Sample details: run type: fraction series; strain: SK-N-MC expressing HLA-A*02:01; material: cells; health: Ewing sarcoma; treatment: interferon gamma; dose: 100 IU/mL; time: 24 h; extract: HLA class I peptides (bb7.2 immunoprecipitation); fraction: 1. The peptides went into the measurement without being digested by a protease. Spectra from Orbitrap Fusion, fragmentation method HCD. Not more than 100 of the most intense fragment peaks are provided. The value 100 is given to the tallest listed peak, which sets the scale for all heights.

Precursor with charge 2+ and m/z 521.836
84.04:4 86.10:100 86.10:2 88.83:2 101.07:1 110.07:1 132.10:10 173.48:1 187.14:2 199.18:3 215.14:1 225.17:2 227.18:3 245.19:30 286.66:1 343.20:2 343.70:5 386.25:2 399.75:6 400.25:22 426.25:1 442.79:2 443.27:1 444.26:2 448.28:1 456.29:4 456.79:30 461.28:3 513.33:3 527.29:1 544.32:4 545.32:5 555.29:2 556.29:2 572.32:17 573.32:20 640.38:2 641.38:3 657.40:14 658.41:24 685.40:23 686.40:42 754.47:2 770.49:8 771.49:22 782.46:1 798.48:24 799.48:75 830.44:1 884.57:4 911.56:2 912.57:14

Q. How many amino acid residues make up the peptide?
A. Residues: 9.

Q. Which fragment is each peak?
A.
m/z 132.10: y1+
m/z 245.19: y2+
m/z 444.26: b4+
m/z 572.32: b5+
m/z 286.66: b5++
m/z 685.40: b6+
m/z 343.20: b6++
m/z 798.48: b7+
m/z 399.75: b7++
m/z 911.56: b8+
m/z 456.29: b8++
m/z 227.18: y2-H2O+
m/z 426.25: b4-H2O+
m/z 555.29: b5-NH3+
m/z 544.32: a5+
m/z 657.40: a6+
m/z 770.49: a7+
m/z 84.04: Q-NH3 immonium
m/z 86.10: L/I immonium
m/z 101.07: Q immonium

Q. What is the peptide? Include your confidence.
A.
1. RLSSQLILL - 99%

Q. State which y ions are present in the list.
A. y1 and y2.

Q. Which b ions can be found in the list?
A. b4, b5, b6, b7 and b8.

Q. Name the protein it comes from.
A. ER membrane protein complex subunit 1 (EMC1, Q8N766), residues 487 to 495.